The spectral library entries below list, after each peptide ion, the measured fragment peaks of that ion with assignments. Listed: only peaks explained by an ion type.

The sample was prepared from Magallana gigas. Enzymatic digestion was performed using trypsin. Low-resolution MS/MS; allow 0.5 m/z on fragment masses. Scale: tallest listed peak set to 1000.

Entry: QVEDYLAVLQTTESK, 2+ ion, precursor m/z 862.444
565.28 (int. 120)[y5]  618.26 (int. 147)[b5-NH3]  635.38 (int. 81)[b5]  676.38 (int. 77)[y6-NH3]  693.37 (int. 296)[y6]  731.31 (int. 176)[b6-NH3]  748.38 (int. 152)[b6]  802.36 (int. 327)[b7-NH3]
803.42 (int. 94)[b7-NH3 iso1]  806.44 (int. 585)[y7]  807.42 (int. 205)[y7 iso1]  819.38 (int. 215)[b7]  820.31 (int. 75)[b7 iso1]  853.39 (int. 1000)[precursor-H2O(2+)]  900.43 (int. 71)[b8-H2O]  901.47 (int. 154)[b8-NH3]
902.46 (int. 90)[b8-NH3 iso1]  905.48 (int. 274)[y8]  906.46 (int. 149)[y8 iso1]  918.46 (int. 158)[b8]  919.42 (int. 86)[b8 iso1]  976.46 (int. 413)[y9]  977.50 (int. 180)[y9 iso1]  1031.47 (int. 142)[b9]
1089.53 (int. 161)[y10]  1090.53 (int. 73)[y10 iso1]  1252.57 (int. 78)[y11]
Chance of being right: 0.99

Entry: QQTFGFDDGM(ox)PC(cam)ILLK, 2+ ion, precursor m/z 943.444
373.33 (int. 95)[y3]  488.23 (int. 57)[b4-NH3]  545.33 (int. 90)[b5-NH3]  692.36 (int. 50)[b6-NH3]  743.48 (int. 498)[y6]  744.51 (int. 143)[y6 iso1]  806.28 (int. 60)[b7-H2O]  815.48 (int. 93)[y14(2+)]
879.69 (int. 43)[y15(2+)]  890.56 (int. 47)[y7]  921.35 (int. 103)[b8-H2O]  934.56 (int. 1000)[precursor-H2O(2+)]  947.60 (int. 55)[y8]  948.52 (int. 38)[y8 iso1]  979.51 (int. 56)[b9-NH3]  980.43 (int. 35)[b9-NH3 iso1]
1062.44 (int. 205)[y9]  1063.44 (int. 56)[y9 iso1]  1125.39 (int. 43)[b10-H2O]  1126.44 (int. 98)[b10-NH3]  1127.49 (int. 43)[b10-NH3 iso1]  1143.40 (int. 64)[b10]  1144.37 (int. 31)[b10 iso1]  1177.59 (int. 269)[y10]
1178.58 (int. 130)[y10 iso1]  1324.71 (int. 75)[y11]  1325.62 (int. 45)[y11 iso1]  1381.66 (int. 215)[y12]  1382.67 (int. 103)[y12 iso1]  1513.65 (int. 33)[b13]  1528.89 (int. 48)[y13]  1609.72 (int. 31)[b14-NH3]
1629.88 (int. 65)[y14]  1630.98 (int. 55)[y14 iso1]
Chance of being right: 0.99